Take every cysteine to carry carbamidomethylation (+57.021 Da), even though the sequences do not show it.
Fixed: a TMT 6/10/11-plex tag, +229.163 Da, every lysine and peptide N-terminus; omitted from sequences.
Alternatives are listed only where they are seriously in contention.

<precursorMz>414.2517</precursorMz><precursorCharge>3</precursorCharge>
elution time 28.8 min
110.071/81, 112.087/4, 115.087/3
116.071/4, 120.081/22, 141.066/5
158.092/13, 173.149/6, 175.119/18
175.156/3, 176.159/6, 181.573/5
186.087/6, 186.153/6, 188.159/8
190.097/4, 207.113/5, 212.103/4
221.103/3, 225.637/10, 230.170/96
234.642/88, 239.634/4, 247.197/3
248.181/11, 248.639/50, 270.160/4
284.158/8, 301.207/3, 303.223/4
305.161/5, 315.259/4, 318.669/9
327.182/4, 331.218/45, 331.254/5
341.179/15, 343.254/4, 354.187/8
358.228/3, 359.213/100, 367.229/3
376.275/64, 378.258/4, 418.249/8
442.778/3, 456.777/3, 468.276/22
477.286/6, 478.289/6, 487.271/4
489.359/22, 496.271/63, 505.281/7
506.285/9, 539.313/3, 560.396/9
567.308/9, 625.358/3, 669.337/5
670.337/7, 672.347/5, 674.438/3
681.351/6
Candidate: EHANALK
Estimated confidence: near certain
Not ruled out: none in contention
PTMs: only the fixed ones | Theoretical neutral mass: 1239.7341 Da | Matched intensity: 64% | Measured neutral mass: 1239.733 Da | Order not fixed by the main ion series: none
Marked peaks: 376.275 y1 | 489.359 y2 | 560.396 y3 | 674.438 y4 | 359.213 b1 | 496.271 b2 | 248.639 b2^2 | 567.308 b3 | 284.158 b3^2 | 681.351 b4 | 341.179 b4^2 | 239.634 b2-H2O^2 | 331.218 a1 | 468.276 a2 | 539.313 a3 | 158.092 AN-CO internal | 186.087 AN internal | 110.071 Imm-H | 230.170 whole tag

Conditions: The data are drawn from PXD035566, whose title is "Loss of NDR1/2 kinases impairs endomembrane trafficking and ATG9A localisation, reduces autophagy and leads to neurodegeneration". Sample organism: Mus musculus. Sample details: strain: C57BL/6J background; material: hippocampus; time: postnatal day 20; extract: total proteome (phospho-enrichment flow-through), high-pH reversed-phase fraction; tmt mix: 5 control and 5 Ndr1/2 double knockout hippocampi; fraction: high-pH fraction 4. The digesting enzyme was trypsin. The instrument in this experiment was Orbitrap Eclipse; ions were fragmented by HCD.